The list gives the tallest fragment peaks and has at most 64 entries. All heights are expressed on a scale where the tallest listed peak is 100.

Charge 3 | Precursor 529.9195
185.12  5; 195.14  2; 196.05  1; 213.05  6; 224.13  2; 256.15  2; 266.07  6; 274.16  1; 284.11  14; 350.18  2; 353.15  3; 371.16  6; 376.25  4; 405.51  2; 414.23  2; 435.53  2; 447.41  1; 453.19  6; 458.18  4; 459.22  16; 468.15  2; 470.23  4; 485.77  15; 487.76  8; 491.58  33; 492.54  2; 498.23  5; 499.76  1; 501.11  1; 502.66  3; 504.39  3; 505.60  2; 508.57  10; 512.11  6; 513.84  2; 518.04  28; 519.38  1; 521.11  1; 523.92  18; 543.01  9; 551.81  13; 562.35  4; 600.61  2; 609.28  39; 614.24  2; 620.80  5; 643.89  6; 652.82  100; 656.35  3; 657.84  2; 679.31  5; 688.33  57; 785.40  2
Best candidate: DPASDQM[Oxidation]QHWK[TMT6plex]
Confidence: 99%
Explained intensity: 73%
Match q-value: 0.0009
Protein match: Catalase (CAT, P04040)
Taxon: Homo sapiens
Observed mass: 1586.737 Da
Stretches of unproven order: M7-Q8
Fragment assignments: 652.82 = y8^2, 688.33 = y9^2, 609.28 = y7^2, 491.58 = y10^3, 523.92 = parent-18^3, 459.22 = y9^3, 284.11 = b3, 551.81 = y6^2, 487.76 = y5^2, 371.16 = b4, 643.89 = y8-18^2, 266.07 = b3-18, 213.05 = b2, 679.31 = y9-18^2, 185.12 = a2, 562.35 = y2, 376.25 = y1, 353.15 = b4-18, 468.15 = b5-18, 350.18 = y3^2, 614.24 = b6

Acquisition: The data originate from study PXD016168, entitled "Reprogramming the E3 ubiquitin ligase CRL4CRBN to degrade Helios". The sample material stems from Homo sapiens. Conditions of this sample: run type: fraction series; strain: Jurkat; material: cells; health: T-cell acute lymphoblastic leukemia cell line; time: 4 hours; tmt channels: vehicle (DMSO) x3, ALV1 1 µM, ALV2 1 µM; fraction: 1. Digested with trypsin. Tandem mass spectra were obtained on Orbitrap Fusion Lumos by means of CID fragmentation. Fragment m/z values are accurate only to about 0.5.